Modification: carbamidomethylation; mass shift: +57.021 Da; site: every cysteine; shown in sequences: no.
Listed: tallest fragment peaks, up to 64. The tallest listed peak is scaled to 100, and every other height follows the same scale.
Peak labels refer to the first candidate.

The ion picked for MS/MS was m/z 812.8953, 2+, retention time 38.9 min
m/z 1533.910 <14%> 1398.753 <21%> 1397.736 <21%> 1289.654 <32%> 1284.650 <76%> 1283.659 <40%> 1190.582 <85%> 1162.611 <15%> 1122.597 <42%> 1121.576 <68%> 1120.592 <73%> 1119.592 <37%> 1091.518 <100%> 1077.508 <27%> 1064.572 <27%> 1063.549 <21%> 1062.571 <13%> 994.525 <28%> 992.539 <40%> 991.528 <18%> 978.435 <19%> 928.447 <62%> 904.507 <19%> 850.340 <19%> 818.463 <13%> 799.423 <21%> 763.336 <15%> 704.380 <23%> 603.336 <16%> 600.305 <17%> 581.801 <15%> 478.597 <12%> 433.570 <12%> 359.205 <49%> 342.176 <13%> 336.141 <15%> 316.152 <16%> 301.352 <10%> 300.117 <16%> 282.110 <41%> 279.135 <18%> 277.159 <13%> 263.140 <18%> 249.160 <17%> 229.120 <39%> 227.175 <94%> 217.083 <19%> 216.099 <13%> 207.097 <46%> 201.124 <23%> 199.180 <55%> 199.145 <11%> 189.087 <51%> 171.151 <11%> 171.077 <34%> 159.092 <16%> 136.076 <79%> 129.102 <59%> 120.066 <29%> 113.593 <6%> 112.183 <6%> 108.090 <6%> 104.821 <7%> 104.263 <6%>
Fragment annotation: y1 (120.066), y2 (207.097), y3 (336.141), b5 (600.305), b8 (799.423), b9 (928.447), b10 (1091.518), b11 (1190.582), b12 (1289.654), y2-H2O (189.087), int VES (316.152), imm Y (136.076), imm W (159.092)
Best candidate: IKWGDAGAEYVVEST
Reliability: 99%
Formula: C73H109N17O25
Monoisotopic mass: 1623.7781 Da
Bond coverage: 8 of 14
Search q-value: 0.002
Source protein: Glyceraldehyde-3-phosphate dehydrogenase (GAPDH, P04406)
Species: Homo sapiens
Order not shown by the fragments: I1-D5, A6-A8

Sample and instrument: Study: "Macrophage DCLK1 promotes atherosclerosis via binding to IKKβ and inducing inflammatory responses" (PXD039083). The biological source of the sample is Homo sapiens. Conditions of this sample: strain: HEK293T; material: cell lysate immunoprecipitate; genotype: Flag-DCLK1 overexpression; extract: co-immunoprecipitation. The protease used was trypsin. Recorded with HCD fragmentation (instrument: Q Exactive Plus).